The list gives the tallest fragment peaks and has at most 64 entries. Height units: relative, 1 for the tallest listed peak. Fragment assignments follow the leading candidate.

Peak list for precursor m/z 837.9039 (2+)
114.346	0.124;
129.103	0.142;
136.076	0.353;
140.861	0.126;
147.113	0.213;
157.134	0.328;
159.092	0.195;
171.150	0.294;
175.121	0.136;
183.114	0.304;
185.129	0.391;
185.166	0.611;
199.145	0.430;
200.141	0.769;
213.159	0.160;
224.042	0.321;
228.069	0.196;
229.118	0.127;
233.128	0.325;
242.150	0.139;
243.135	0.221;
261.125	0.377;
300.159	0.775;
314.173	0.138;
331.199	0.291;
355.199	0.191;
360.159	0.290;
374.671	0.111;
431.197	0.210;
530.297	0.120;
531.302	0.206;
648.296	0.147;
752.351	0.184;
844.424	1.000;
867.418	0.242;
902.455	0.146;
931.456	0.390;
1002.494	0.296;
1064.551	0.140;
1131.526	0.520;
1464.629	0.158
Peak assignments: 147.11 y1 | 648.30 y6 | 844.42 y8 | 931.46 y9 | 1002.49 y10 | 185.13 b2 | 300.16 b3 | 431.20 b4 | 129.10 y1-H2O | 200.14 y2-H2O | 157.13 a2 | 314.17 internal-LEA | 355.20 internal-ASPV | 360.16 internal-LDM
Top hit: ALDMLEASPVQ[Ammonia-loss]GFDAK
Est. probability: 65%
Other possibilities: something else, 35%

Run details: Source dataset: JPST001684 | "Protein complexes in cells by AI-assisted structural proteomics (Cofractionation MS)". Source species: Bacillus subtilis subsp. subtilis str. 168. The sample: strain: 168. Protease for the digest: trypsin. Instrument = Q Exactive.